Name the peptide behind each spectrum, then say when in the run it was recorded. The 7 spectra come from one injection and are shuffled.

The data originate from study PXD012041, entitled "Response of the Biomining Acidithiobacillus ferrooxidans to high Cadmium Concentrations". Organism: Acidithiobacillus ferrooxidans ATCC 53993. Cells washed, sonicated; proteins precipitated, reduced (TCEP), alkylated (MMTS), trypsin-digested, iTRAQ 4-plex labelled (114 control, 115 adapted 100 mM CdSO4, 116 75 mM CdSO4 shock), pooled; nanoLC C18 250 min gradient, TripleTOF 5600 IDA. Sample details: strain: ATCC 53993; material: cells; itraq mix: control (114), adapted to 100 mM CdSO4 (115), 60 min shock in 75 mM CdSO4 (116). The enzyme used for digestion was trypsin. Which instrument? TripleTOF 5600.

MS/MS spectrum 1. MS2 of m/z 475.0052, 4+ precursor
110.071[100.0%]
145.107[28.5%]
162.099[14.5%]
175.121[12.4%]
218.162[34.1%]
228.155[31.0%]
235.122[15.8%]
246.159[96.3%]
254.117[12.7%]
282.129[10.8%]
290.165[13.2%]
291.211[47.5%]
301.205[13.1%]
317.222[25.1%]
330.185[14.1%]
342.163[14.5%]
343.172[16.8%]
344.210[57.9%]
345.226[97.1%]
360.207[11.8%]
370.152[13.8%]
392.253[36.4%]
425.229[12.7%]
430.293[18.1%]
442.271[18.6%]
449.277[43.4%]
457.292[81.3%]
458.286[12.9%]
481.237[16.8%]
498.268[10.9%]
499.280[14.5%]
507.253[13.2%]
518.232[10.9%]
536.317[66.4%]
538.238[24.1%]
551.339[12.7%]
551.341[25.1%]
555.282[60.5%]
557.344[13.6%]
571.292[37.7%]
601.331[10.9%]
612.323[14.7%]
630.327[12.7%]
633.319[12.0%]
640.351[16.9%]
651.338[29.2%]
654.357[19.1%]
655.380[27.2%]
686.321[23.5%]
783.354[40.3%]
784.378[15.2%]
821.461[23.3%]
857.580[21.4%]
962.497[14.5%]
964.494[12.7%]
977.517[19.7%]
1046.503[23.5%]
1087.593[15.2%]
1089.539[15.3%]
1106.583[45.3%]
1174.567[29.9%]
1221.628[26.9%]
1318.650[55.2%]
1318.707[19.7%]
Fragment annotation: y1 +K(+144.10) 291.211; y2 +T 392.253; y3 +G 449.277; y4 +S 536.317; y5 +D 651.338; y7 +GL 821.461; y9 +ER 1106.583; y10 +D 1221.628; y11 +P 1318.650; b1 +(+144.10)-T 246.159; b2 +V 345.226; b3 +P 442.271; b4²⁺ +H 290.165; y5-H2O 633.319; y9-NH3 1089.539; a1 218.162; a2 317.222; internal ERG 343.172; Imm-H 110.071; intact tag 145.107
Call: (+144.10)-TVPHPDERGLDSGTK(+144.10) [firm, 99%]
tR = 43.0 min

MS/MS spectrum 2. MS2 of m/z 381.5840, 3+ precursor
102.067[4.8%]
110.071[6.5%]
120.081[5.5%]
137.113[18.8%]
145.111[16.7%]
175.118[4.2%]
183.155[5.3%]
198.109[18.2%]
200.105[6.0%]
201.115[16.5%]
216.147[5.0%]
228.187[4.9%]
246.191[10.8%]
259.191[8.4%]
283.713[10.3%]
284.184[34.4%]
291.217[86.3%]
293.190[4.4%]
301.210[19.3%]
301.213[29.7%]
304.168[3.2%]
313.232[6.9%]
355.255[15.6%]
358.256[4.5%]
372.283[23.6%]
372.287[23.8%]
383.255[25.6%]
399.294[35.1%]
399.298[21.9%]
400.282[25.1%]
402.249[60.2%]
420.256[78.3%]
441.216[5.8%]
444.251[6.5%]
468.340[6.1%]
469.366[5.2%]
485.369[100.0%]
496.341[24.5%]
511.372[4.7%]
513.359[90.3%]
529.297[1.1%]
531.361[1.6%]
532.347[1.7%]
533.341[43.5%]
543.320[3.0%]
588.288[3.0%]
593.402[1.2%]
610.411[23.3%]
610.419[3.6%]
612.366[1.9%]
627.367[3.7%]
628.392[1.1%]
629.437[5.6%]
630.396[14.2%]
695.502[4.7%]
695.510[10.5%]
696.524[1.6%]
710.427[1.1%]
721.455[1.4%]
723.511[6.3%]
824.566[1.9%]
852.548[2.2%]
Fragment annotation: y1 +K(+144.10) 291.217; y2 +E 420.256; y3 +L 533.341; y4 +P 630.396; b1 +(+144.10)-R 301.210; b2 +V 400.282; b3 +L 513.359; b4 +P 610.419; b5 +L 723.511; b6 +E 852.548; y2-H2O 402.249; b2-NH3 383.255; b3-NH3 496.341; a2 372.283; a3 485.369; a5 695.510; intact tag 145.111
Call: (+144.10)-RVLPLEK(+144.10) [firm, 99%]
tR = 52.6 min

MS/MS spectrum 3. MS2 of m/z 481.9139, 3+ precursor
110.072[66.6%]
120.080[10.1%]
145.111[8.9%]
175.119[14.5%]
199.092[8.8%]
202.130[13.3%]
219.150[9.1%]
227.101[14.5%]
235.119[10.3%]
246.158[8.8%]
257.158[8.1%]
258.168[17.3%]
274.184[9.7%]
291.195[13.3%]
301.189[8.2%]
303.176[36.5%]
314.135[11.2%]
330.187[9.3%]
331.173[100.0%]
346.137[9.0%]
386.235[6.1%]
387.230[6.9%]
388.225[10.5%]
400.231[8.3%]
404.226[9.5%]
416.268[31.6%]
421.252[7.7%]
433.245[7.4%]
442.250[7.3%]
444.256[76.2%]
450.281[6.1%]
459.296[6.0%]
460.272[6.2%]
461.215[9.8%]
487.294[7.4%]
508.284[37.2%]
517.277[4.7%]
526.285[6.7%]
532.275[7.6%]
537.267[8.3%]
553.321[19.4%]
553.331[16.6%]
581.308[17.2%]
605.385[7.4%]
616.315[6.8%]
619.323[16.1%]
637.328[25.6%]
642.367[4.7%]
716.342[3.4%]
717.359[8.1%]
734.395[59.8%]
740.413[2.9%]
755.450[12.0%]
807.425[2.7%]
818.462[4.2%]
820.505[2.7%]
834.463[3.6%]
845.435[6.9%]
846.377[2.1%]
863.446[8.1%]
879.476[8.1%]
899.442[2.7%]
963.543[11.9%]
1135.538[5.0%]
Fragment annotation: y1 +R 175.119; y2 +V 274.184; y3 +F 421.252; y4 +S 508.284; y5 +E 637.328; y6 +P 734.395; b1 +(+144.10)-G 202.130; b2 +E 331.173; b3 +I 444.256; b4 +H 581.308; b6 +EP 807.425; y2-NH3 257.158; y3-NH3 404.226; y5-H2O 619.323; y6-NH3 717.359; a2 303.176; a3 416.268; a4 553.321; internal EP 227.101; internal PES 314.135; Imm-H 110.072; Imm-F 120.080
Call: (+144.10)-GEIHEPESFVR [firm, 99%]
tR = 54.5 min

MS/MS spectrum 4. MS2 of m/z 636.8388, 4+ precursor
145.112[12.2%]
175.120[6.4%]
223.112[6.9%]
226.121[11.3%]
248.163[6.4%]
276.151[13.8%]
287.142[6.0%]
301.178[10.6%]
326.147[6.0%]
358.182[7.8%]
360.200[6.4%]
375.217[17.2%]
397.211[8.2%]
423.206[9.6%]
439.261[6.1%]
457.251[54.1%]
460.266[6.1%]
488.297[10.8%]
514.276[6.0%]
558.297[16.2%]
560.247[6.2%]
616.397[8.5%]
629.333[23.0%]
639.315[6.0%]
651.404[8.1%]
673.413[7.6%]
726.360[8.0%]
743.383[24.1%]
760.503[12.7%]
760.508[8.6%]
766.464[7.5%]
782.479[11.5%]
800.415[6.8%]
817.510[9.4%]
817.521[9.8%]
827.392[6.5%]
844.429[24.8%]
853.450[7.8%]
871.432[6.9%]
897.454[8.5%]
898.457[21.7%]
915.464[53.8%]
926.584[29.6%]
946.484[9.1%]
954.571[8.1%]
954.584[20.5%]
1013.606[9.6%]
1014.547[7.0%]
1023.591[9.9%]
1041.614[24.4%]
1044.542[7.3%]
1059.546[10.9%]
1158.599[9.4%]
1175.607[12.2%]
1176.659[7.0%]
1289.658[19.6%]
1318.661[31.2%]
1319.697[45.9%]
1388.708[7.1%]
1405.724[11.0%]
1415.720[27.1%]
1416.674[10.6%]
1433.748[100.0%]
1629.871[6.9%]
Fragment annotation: y1 +R 175.120; y3 +QG 360.200; y4 +P 457.251; y5 +T 558.297; y6 +A 629.333; y7 +N 743.383; y8 +T 844.429; y9 +A 915.464; y10 +V 1014.547; b1 +(+144.10)-M 276.151; b2 +V 375.217; b3 +L 488.297; b4 +K(+144.10) 760.503; b5 +G 817.521; b6 +H 954.584; b7 +S 1041.614; b9 +YD 1319.697; b10 +N 1433.748; b12 +PV 1629.871; b17²⁺ 1044.542; y7-NH3 726.360; y8-NH3 827.392; y9-H2O 897.454; b7-H2O 1023.591; b10-H2O 1415.720; a6 926.584; internal PQ 226.121
Call: (+144.10)-MVLK(+144.10)GHSYDNPVATNATPQGR [firm, 99%]
tR = 62.5 min

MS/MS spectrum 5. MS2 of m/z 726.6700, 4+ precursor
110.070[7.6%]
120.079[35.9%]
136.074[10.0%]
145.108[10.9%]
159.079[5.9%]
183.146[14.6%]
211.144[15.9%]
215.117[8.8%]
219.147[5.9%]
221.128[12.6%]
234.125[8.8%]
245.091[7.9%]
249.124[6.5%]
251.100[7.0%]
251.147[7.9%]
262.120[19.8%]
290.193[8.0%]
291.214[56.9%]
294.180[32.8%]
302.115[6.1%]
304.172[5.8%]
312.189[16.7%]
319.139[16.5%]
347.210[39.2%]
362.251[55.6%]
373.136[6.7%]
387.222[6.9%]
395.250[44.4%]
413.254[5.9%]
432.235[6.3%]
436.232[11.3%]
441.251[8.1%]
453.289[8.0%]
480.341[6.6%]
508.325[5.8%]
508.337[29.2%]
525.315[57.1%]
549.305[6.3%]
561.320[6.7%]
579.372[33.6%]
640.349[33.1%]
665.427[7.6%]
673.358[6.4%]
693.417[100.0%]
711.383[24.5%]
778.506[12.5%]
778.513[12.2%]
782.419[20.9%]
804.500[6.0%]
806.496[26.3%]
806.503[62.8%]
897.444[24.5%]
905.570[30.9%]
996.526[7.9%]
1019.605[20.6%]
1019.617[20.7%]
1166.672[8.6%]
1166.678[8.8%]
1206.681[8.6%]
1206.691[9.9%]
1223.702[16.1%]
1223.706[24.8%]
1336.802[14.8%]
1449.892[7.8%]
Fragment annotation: y1 +K(+144.10) 291.214; y2 +A 362.251; y3 +Y 525.315; y4 +D 640.349; y5 +A 711.383; y6 +A 782.419; y7 +D 897.444; y8 +V 996.526; b2 +(+144.10)-IH 395.250; b3 +L 508.337; b4 +A 579.372; b4²⁺ 290.193; b5 +N 693.417; b5²⁺ 347.210; b6 +L 806.503; b7 +V 905.570; b7²⁺ 453.289; b8 +N 1019.617; b9 +F 1166.678; b10 +G 1223.702; b11 +I 1336.802; b12 +L 1449.892; b10-NH3 1206.681; a3 480.341; a6 778.506; internal LP 211.144; internal TF-CO 221.128; internal NF-CO 234.125; internal TF 249.124; internal NF 262.120; internal PLT-H2O 294.180; internal PLT 312.189; internal NFG 319.139; internal DAAD 373.136; internal HLAN 436.232; internal PLTFVD 673.358; Imm-H 110.070; Imm-F 120.079; Imm-Y 136.074; intact tag 145.108
Call: (+144.10)-IHLANLVNFGILPLTFVDAADYAK(+144.10) [firm, 99%]
tR = 188.5 min

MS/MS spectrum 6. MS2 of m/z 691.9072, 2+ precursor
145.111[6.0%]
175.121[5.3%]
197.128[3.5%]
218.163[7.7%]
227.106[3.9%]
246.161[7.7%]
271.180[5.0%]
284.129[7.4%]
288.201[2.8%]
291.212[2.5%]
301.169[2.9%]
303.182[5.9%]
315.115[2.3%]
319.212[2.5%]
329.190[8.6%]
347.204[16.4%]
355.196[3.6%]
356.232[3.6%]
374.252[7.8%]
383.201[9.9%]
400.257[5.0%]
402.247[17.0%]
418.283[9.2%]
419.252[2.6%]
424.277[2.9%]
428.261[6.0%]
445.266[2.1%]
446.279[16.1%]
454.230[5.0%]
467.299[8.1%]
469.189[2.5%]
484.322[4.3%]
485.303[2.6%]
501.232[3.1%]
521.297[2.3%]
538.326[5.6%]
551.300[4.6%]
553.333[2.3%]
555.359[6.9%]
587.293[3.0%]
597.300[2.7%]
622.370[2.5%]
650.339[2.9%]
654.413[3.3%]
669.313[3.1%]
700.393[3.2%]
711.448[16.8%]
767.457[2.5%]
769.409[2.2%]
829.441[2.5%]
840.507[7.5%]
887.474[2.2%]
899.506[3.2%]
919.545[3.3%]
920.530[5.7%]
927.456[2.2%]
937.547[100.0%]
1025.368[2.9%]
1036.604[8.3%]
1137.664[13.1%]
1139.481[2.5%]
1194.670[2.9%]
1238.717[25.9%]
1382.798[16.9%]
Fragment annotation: y1 +R 175.121; y2 +I 288.201; y4 +PV 484.322; y5 +A 555.359; y7 +GV 711.448; y7²⁺ 356.232; y8 +E 840.507; y9 +P 937.547; y10 +V 1036.604; y11 +T 1137.664; b1 +(+144.10)-T 246.161; b2 +T 347.204; b3 +V 446.279; b8 899.506; y2-NH3 271.180; y4-NH3 467.299; y5-NH3 538.326; y9-H2O 919.545; y9-NH3 920.530; b2-H2O 329.190; b3-H2O 428.261; a1 218.163; a2 319.212; a3 418.283; internal VP 197.128; internal PEGVA 454.230; intact tag 145.111
Call: (+144.10)-TTVPEGVAPVIR [firm, 99%]
tR = 76.5 min

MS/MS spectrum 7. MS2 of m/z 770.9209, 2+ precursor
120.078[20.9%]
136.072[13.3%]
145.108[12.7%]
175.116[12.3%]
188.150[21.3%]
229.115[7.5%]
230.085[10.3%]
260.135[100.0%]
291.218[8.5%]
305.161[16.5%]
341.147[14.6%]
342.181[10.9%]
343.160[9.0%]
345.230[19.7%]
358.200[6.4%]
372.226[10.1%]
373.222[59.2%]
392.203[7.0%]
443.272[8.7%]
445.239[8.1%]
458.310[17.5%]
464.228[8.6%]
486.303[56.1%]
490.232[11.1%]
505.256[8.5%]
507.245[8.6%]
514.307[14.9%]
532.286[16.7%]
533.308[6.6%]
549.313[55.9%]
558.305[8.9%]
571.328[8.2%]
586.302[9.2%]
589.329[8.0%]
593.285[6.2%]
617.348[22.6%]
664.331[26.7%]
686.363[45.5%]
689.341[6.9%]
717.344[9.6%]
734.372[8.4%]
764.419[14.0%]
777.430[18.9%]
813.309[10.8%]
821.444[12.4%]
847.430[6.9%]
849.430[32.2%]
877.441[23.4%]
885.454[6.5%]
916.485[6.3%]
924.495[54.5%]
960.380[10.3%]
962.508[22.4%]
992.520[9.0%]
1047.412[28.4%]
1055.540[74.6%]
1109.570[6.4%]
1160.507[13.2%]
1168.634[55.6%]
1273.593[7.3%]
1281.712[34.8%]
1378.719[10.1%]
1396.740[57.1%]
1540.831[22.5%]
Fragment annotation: y1 +R 175.116; y4 +NIF 549.313; y5 +D 664.331; y6 +I 777.430; y7 +F 924.495; y8 +M 1055.540; y9 +L 1168.634; y10 +I 1281.712; b1 +(+144.10)-D 260.135; b2 +I 373.222; b3 +L 486.303; b4 +M 617.348; b5 +F 764.419; b7 +ID 992.520; y2-NH3 305.161; y4-NH3 532.286; a2 345.230; a3 458.310; precursor 1540.831; internal IDN 343.160; internal LMF 392.203; internal FIDN 490.232; Imm-F 120.078; intact tag 145.108
Call: (+144.10)-DILMFIDNIFR [firm, 99%]
tR = 189.6 min